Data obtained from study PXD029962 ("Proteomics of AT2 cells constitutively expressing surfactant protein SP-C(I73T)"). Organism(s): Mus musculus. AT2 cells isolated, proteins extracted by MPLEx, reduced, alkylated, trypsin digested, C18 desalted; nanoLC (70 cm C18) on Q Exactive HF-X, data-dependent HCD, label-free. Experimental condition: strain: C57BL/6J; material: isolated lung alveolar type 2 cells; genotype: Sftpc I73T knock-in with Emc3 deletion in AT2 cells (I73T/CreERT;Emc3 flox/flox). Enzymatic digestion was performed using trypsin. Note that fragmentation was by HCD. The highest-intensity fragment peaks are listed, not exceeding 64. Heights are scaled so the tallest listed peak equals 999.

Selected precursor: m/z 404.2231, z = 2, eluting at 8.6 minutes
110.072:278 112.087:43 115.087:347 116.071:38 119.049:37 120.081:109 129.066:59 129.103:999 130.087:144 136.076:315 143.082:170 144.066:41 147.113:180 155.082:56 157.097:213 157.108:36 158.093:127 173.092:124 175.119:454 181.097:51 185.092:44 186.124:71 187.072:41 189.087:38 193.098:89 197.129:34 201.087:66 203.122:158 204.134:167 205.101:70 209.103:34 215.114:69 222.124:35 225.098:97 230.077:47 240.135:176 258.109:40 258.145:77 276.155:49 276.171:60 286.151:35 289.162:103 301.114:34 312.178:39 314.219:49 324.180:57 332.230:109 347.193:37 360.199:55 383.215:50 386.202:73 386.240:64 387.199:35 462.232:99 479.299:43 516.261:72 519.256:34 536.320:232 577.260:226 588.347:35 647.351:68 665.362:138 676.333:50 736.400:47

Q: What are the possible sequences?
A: AAEGFKGK
ID confidence: secure, 99%

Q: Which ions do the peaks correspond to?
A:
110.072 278 unknown
112.087 43 unknown
115.087 347 a2
116.071 38 unknown
119.049 37 unknown
120.081 109 imm(F)
129.066 59 unknown
129.103 999 y1-18
130.087 144 y1-17
136.076 315 unknown
143.082 170 b2
144.066 41 unknown
147.113 180 y1
155.082 56 unknown
157.097 213 unknown
157.108 36 unknown
158.093 127 unknown
173.092 124 unknown
175.119 454 unknown
181.097 51 unknown
185.092 44 unknown
186.124 71 y2-18
187.072 41 unknown
189.087 38 unknown
193.098 89 unknown
197.129 34 unknown
201.087 66 unknown
203.122 158 unknown
204.134 167 y2
205.101 70 unknown
209.103 34 unknown
215.114 69 unknown
222.124 35 unknown
225.098 97 unknown
230.077 47 unknown
240.135 176 unknown
258.109 40 int. AEG
258.145 77 unknown
276.155 49 unknown
276.171 60 unknown
286.151 35 unknown
289.162 103 unknown
301.114 34 unknown
312.178 39 unknown
314.219 49 y3-18
324.180 57 y6-18(2+)
332.230 109 y3
347.193 37 unknown
360.199 55 unknown
383.215 50 unknown
386.202 73 unknown
386.240 64 unknown
387.199 35 unknown
462.232 99 int. EGFK
479.299 43 y4
516.261 72 unknown
519.256 34 unknown
536.320 232 y5
577.260 226 unknown
588.347 35 unknown
647.351 68 y6-18
665.362 138 y6
676.333 50 unknown
736.400 47 y7

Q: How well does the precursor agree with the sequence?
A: The error is +3.7 ppm, given a calculated m/z of 404.2216.

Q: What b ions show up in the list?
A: b2.

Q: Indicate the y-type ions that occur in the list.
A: y1, y2, y3, y4, y5, y6 and y7.